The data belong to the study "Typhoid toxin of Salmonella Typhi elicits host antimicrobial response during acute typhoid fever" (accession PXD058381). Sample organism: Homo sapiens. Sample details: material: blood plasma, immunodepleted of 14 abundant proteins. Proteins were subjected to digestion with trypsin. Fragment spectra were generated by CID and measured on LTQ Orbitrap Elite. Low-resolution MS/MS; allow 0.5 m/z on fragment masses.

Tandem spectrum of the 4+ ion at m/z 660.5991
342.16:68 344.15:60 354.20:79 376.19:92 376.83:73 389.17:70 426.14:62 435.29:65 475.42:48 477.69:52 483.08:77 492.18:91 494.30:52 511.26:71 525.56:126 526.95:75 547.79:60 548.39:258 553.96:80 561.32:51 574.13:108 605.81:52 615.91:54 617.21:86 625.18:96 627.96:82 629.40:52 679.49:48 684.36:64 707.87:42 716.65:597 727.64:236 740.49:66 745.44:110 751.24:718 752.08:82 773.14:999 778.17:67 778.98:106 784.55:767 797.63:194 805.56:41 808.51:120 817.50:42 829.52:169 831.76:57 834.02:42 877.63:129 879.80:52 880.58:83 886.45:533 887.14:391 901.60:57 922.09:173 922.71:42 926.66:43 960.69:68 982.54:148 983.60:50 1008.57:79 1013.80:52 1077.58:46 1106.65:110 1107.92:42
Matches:
* (+27.99)-NFVASHIANILNSEELDIQDLKK (fair)
Precursor neutral mass: 2638.367 Da
Explained peaks: b3 = 389.17 | b9^2 = 492.18 | b10^2 = 548.39 | b6 = 684.36 | y12^2 = 716.65 | y19^3 = 727.64 | y20^3 = 751.24 | y13^2 = 773.14 | y21^3 = 784.55 | b7 = 797.63 | y14^2 = 829.52 | y15-18^2 = 877.63 | y15^2 = 886.45 | y16^2 = 922.09 | b9 = 982.54 | b9 13C = 983.60 | b10-18 = 1077.58